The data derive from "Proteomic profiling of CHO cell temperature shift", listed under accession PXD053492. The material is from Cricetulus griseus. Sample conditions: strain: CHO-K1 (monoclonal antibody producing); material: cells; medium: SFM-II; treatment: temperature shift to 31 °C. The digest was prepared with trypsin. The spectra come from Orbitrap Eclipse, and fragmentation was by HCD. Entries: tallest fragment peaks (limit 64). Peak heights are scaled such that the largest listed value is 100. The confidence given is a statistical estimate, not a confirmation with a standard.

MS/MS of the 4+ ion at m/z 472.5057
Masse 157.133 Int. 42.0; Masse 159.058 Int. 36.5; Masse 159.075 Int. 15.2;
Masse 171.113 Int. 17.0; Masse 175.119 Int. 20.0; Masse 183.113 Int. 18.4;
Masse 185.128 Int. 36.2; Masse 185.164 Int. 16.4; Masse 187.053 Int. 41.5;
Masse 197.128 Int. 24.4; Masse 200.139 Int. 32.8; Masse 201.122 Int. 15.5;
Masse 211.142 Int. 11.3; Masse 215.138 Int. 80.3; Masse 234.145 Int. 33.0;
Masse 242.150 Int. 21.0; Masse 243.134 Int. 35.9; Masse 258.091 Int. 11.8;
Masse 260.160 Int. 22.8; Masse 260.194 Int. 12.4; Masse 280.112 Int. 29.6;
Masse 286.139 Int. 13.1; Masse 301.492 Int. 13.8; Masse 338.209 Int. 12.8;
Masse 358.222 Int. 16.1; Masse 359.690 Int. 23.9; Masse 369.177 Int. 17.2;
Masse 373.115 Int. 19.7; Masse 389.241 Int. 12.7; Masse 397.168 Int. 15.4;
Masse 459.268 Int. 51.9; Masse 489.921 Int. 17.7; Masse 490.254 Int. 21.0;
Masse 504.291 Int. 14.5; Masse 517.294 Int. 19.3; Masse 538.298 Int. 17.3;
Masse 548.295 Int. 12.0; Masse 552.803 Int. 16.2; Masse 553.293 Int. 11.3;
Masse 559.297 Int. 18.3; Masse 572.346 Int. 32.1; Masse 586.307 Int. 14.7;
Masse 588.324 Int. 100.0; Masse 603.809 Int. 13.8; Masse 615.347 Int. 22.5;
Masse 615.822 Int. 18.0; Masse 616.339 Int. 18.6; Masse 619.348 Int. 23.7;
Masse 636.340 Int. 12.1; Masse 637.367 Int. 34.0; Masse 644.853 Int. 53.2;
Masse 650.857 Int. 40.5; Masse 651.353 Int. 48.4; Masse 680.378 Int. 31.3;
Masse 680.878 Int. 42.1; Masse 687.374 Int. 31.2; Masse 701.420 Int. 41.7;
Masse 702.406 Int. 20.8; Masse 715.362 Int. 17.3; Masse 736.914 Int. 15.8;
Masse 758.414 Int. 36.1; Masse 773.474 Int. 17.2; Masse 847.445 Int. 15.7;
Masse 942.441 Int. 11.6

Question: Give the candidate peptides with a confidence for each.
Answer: LEGDLALAEKDLAAKDSK [0.99]

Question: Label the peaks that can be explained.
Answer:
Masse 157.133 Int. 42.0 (n/a); Masse 159.058 Int. 36.5 (n/a); Masse 159.075 Int. 15.2 (n/a);
Masse 171.113 Int. 17.0 (n/a); Masse 175.119 Int. 20.0 (n/a); Masse 183.113 Int. 18.4 (n/a);
Masse 185.128 Int. 36.2 (n/a); Masse 185.164 Int. 16.4 (n/a); Masse 187.053 Int. 41.5 (n/a);
Masse 197.128 Int. 24.4 (n/a); Masse 200.139 Int. 32.8 (n/a); Masse 201.122 Int. 15.5 (n/a);
Masse 211.142 Int. 11.3 (n/a); Masse 215.138 Int. 80.3 (a2); Masse 234.145 Int. 33.0 (y2);
Masse 242.150 Int. 21.0 (n/a); Masse 243.134 Int. 35.9 (b2); Masse 258.091 Int. 11.8 (n/a);
Masse 260.160 Int. 22.8 (n/a); Masse 260.194 Int. 12.4 (n/a); Masse 280.112 Int. 29.6 (n/a);
Masse 286.139 Int. 13.1 (internal GDL); Masse 301.492 Int. 13.8 (n/a); Masse 338.209 Int. 12.8 (n/a);
Masse 358.222 Int. 16.1 (n/a); Masse 359.690 Int. 23.9 (n/a); Masse 369.177 Int. 17.2 (n/a);
Masse 373.115 Int. 19.7 (n/a); Masse 389.241 Int. 12.7 (n/a); Masse 397.168 Int. 15.4 (b4-H2O);
Masse 459.268 Int. 51.9 (n/a); Masse 489.921 Int. 17.7 (n/a); Masse 490.254 Int. 21.0 (n/a);
Masse 504.291 Int. 14.5 (n/a); Masse 517.294 Int. 19.3 (n/a); Masse 538.298 Int. 17.3 (n/a);
Masse 548.295 Int. 12.0 (y5); Masse 552.803 Int. 16.2 (y10^2+); Masse 553.293 Int. 11.3 (n/a);
Masse 559.297 Int. 18.3 (n/a); Masse 572.346 Int. 32.1 (n/a); Masse 586.307 Int. 14.7 (n/a);
Masse 588.324 Int. 100.0 (y11^2+); Masse 603.809 Int. 13.8 (n/a); Masse 615.347 Int. 22.5 (n/a);
Masse 615.822 Int. 18.0 (n/a); Masse 616.339 Int. 18.6 (n/a); Masse 619.348 Int. 23.7 (y6);
Masse 636.340 Int. 12.1 (y12-NH3^2+); Masse 637.367 Int. 34.0 (n/a); Masse 644.853 Int. 53.2 (y12^2+);
Masse 650.857 Int. 40.5 (n/a); Masse 651.353 Int. 48.4 (n/a); Masse 680.378 Int. 31.3 (y13^2+);
Masse 680.878 Int. 42.1 (y13^2+ iso1); Masse 687.374 Int. 31.2 (n/a); Masse 701.420 Int. 41.7 (n/a);
Masse 702.406 Int. 20.8 (n/a); Masse 715.362 Int. 17.3 (n/a); Masse 736.914 Int. 15.8 (y14^2+);
Masse 758.414 Int. 36.1 (n/a); Masse 773.474 Int. 17.2 (n/a); Masse 847.445 Int. 15.7 (y8);
Masse 942.441 Int. 11.6 (n/a)

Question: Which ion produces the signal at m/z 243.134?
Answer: The identity of the m/z 243.134 peak is b2: the first 2 residues (LE), charge 1+.